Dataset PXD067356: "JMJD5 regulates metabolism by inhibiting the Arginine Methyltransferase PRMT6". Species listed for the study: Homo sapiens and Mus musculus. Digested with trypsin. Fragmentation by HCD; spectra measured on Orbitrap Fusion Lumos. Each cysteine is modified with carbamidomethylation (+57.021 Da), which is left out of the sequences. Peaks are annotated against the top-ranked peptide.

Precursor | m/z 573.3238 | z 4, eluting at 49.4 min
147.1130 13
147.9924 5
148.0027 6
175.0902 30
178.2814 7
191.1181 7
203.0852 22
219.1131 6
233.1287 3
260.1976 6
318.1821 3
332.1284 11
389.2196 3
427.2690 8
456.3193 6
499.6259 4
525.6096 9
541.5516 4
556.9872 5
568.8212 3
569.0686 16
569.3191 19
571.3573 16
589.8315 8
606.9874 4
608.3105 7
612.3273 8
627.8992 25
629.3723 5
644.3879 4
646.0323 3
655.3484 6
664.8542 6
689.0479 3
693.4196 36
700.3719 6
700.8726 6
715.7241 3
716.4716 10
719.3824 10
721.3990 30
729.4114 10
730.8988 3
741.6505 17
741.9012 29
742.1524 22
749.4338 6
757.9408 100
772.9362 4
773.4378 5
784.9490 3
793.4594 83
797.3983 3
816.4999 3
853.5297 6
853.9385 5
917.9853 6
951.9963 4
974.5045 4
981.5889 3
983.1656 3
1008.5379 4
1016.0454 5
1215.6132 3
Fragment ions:
y1 147.1130
y2 260.1976
y7++ 427.2690
y4 456.3193
b14+++ 525.6096
parent-H2O++++ 568.8212
parent-NH3++++ 569.0686
parent-NH3++++ isotope 569.3191
b11++ 589.8315
b16+++ 612.3273
y17+++ 646.0323
b12++ 655.3484
y18+++ 689.0479
y6 716.4716
b13++ 719.3824
y19+++ 721.3990
y7 853.5297
b16++ 917.9853
y8 981.5889
b18++ 1016.0454
Call: KPEERSPLVAAMQHFLPVLK
Assignment confidence: 0.99
Other contenders: -
Cleavages seen: 10 of 19 | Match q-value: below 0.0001